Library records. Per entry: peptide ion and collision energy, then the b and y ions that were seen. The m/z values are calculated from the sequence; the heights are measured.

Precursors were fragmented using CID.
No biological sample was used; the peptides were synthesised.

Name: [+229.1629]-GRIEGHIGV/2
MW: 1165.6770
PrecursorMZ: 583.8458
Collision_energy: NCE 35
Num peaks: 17
288.192 2 y3
343.213 6 b4++
371.724 3 b5++
425.251 8 y4
440.254 67 b6++
440.754 46 y8++
443.293 4 b2
482.272 42 y5
496.796 100 b7++
525.306 46 b8++
556.377 10 b3
685.419 25 b4
724.399 2 y7
742.441 5 b5
879.500 16 b6
880.500 10 y8
992.584 2 b7

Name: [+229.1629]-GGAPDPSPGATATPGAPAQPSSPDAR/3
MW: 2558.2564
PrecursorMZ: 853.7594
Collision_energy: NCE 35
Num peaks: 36
246.156 3 y2
415.250 12 b3
429.209 1 y8++
458.236 19 y4
513.254 29 y10++
545.268 4 y5
548.773 3 y11++
577.283 1 y12++
625.810 86 y13++
627.330 50 b5
632.300 7 y6
676.334 27 y14++
711.852 3 y15++
724.383 5 b6
729.353 100 y7
762.376 4 y16++
797.895 2 y17++
811.415 52 b7
826.405 3 y18++
874.932 20 y19++
928.448 3 y9
966.974 5 y21++
1024.488 3 y22++
1025.501 69 y10
1036.526 14 b10
1096.538 4 y11
1137.574 7 b11
1153.560 11 y12
1208.611 22 b12
1250.612 76 y13
1309.659 69 b13
1351.660 15 y14
1422.697 1 y15
1523.745 1 y16
1534.770 18 b16
1702.860 1 b18

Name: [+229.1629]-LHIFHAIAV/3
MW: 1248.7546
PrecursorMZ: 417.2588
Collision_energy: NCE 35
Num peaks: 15
189.123 13 y2
240.660 1 b2++
297.202 4 b3++
329.190 2 y6++
343.254 2 b1
370.736 2 b4++
373.245 3 y4
385.732 4 y7++
439.266 9 b5++
474.784 57 b6++
480.313 4 b2
531.327 89 b7++
566.845 100 b8++
593.397 3 b3
657.372 1 y6

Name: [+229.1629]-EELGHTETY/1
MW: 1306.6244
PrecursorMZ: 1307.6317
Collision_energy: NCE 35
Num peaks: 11
488.255 32 b2
601.339 35 b3
650.278 5 y5
658.361 48 b4
707.299 5 y6
795.420 72 b5
820.384 8 y7
896.468 39 b6
949.426 12 y8
1025.510 100 b7
1126.558 47 b8

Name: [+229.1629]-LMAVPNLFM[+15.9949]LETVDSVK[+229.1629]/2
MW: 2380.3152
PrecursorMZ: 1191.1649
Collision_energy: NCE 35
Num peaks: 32
343.254 5 b1
376.276 9 y1
474.295 26 b2
475.344 9 y2
545.332 55 b3
562.376 34 y3
644.400 100 b4
677.403 12 y4
707.378 2 y10++
741.453 1 b5
776.472 4 y5
855.496 5 b6
869.468 5 y13++
877.519 12 y6
919.003 1 y14++
968.580 9 b7
1006.562 7 y7
1115.648 9 b8
1119.646 7 y8
1262.684 4 b9
1266.681 5 y9
1375.768 3 b10
1413.750 6 y10
1504.811 5 b11
1526.834 1 y11
1605.858 1 b12
1640.877 2 y12
1704.927 3 b13
1737.929 53 y13
1819.953 9 b14
1836.998 4 y14
1908.035 3 y15

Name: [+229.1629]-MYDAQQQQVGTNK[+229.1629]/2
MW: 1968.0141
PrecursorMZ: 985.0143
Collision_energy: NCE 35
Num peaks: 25
361.211 7 b1
376.276 5 y1
490.319 9 y2
524.274 5 b2
591.366 4 y3
630.349 1 y9++
639.301 100 b3
648.388 31 y4
710.338 11 b4
747.456 26 y5
804.913 2 y12++
838.397 25 b5
875.515 16 y6
966.455 34 b6
1003.573 8 y7
1094.514 23 b7
1131.632 11 y8
1222.572 23 b8
1259.691 7 y9
1321.641 30 b9
1330.728 64 y10
1378.662 3 b10
1445.755 6 y11
1593.753 3 b12
1608.818 3 y12

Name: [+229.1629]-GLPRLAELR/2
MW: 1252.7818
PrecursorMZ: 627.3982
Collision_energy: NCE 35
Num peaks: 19
287.192 2 b1
288.203 75 y2
301.187 3 y5++
327.218 1 b4++
400.276 4 b2
417.246 1 y3
427.764 2 y7++
483.800 6 b7++
488.283 1 y4
497.328 6 b3
540.342 4 b8++
601.367 9 y5
653.430 3 b4
757.468 28 y6
837.551 4 b6
854.521 3 y7
966.593 100 b7
967.605 39 y8
1079.677 12 b8

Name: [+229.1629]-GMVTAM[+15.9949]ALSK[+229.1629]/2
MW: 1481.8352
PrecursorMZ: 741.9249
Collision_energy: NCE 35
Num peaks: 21
287.192 18 b1
376.276 65 y1
397.736 1 y5++
418.232 65 b2
463.308 100 y2
483.778 4 y7++
517.301 81 b3
576.392 69 y3
598.833 8 y9++
618.348 56 b4
647.429 64 y4
689.385 82 b5
794.464 33 y5
836.421 27 b6
865.501 24 y6
907.458 26 b7
966.549 64 y7
1020.542 45 b8
1065.618 26 y8
1107.574 22 b9
1196.658 4 y9

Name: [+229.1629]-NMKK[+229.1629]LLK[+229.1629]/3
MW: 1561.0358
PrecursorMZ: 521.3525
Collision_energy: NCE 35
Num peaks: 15
245.184 1 y2++
301.726 1 y3++
376.276 56 y1
475.254 3 b2
480.807 17 b4++
489.360 87 y2
537.349 14 b5++
593.891 10 b6++
602.444 100 y3
603.349 27 b3
609.922 1 y6++
959.702 3 y4
960.607 2 b4
1073.691 1 b5
1186.775 2 b6

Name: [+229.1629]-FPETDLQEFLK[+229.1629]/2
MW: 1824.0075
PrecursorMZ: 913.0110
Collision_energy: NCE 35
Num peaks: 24
376.276 34 y1
377.239 41 b1
474.291 10 b2
489.360 16 y2
561.324 4 y7++
603.334 14 b3
611.848 1 y8++
636.428 26 y3
676.369 2 y9++
704.382 7 b4
724.895 9 y10++
765.471 23 y4
819.409 68 b5
893.529 14 y5
932.493 8 b6
1006.613 64 y6
1060.551 11 b7
1121.640 11 y7
1189.594 21 b8
1222.688 19 y8
1336.662 13 b9
1351.731 4 y9
1448.783 100 y10
1449.746 63 b10

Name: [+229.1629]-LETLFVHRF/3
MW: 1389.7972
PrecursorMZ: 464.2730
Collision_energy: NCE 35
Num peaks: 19
166.086 3 y1
230.127 20 y3++
279.661 27 y4++
322.187 12 y2
343.254 6 b1
353.195 73 y5++
409.737 18 y6++
459.246 65 y3
460.261 8 y7++
472.297 12 b2
535.316 5 b7++
558.315 72 y4
573.345 54 b3
613.366 5 b8++
686.429 100 b4
705.383 59 y5
818.467 1 y6
833.497 37 b5
932.565 5 b6